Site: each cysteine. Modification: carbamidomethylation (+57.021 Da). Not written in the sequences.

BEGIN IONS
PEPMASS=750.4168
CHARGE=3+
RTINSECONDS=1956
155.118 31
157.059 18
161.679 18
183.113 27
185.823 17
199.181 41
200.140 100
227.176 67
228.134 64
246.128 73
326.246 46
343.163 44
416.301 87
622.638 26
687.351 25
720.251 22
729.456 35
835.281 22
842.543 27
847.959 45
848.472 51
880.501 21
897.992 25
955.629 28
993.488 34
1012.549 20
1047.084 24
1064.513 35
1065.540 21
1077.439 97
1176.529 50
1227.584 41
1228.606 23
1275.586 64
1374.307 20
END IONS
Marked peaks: {"y3": 416.301, "y6": 729.456, "y7": 842.543, "y8": 955.629, "y15(2+)": 847.959, "b2": 228.134, "b3": 343.163, "a2": 200.140, "internal LIV": 326.246}
Proposed peptide: NLDLVTNGTDNHLIVVDLRK - 90%
Elemental formula: C97H165N29O32 | Matched intensity: 34% | Bonds covered: 7 of 19 | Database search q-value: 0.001 | Precursor neutral mass: 2248.229 Da | Residues the ladder does not order: N1-L2, L4-V5, T6-H12, V15-D17, L18-K20

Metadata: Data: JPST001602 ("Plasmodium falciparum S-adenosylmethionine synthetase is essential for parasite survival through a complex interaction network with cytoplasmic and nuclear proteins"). Recorded for this sample: organism: Plasmodium falciparum; strain: NF54; extract: streptavidin pull-down of biotinylated proteins; method: nanoLC-MS/MS Orbitrap Exploris 480 DDA positive mode. The sample was digested using trypsin. Fragmented using HCD.